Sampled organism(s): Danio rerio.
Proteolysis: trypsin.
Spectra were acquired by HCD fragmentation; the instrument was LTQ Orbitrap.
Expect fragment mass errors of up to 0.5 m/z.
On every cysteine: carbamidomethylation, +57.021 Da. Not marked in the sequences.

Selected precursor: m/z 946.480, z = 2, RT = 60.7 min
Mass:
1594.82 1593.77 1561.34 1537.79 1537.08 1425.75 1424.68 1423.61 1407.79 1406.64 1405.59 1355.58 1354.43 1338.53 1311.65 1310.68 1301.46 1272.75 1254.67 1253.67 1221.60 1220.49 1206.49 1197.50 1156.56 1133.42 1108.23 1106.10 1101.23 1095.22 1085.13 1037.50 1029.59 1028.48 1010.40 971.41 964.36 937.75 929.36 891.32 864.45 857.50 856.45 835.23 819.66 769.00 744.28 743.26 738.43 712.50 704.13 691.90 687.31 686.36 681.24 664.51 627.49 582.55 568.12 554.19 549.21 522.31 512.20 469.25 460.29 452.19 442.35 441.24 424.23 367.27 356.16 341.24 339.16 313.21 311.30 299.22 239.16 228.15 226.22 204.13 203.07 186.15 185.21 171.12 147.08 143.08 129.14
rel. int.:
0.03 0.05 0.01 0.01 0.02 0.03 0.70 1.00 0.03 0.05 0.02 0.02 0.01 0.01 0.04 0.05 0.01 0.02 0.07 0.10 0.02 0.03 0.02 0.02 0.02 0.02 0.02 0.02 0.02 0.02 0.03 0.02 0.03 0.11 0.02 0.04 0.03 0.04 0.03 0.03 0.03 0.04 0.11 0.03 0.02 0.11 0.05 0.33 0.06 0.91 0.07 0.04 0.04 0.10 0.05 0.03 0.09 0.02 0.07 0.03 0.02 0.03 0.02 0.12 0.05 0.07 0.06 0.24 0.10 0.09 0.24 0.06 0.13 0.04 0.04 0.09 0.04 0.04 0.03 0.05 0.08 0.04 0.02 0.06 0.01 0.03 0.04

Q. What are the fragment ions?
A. y1 = 147.08 | y2 = 204.13 | y5 = 460.29 | y7 = 686.36 | y8 = 743.26 | y9 = 856.45 | y10 = 971.41 | y11 = 1028.48 | y13 = 1253.67 | y13(2+) = 627.49 | y14 = 1310.68 | y15 = 1423.61 | y15(2+) = 712.50 | y16(2+) = 769.00 | y17 = 1593.77 | b2 = 171.12 | b3 = 299.22 | b4 = 356.16 | b5 = 469.25 | b9 = 864.45 | b13 = 1206.49 | y1-H2O = 129.14 | y2-H2O = 186.15 | y11-H2O = 1010.40 | y15-NH3 = 1406.64 | b4-NH3 = 339.16 | b5-NH3 = 452.19 | a2 = 143.08 | a5 = 441.24 | y7 13C = 687.31 | y8 13C = 744.28 | y9 13C = 857.50 | y11 13C = 1029.59 | y13 13C = 1254.67 | y14 13C = 1311.65 | y15-NH3 13C = 1407.79 | y15 13C = 1424.68 | y17 13C = 1594.82

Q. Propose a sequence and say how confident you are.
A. GLQGLP(ox)GPQGDIGPEGAQGK, highly likely

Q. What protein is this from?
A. Collagen alpha-1(XXVIII) chain (col28a2a, F1QAB3), residues 340 to 359.

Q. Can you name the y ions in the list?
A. y1, y2, y5, y7, y8, y9, y10, y11, y13, y14, y15, y16 and y17.

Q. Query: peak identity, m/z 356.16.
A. The signal at m/z 356.16 corresponds to b4, namely the first 4 residues (GLQG), charge 1+.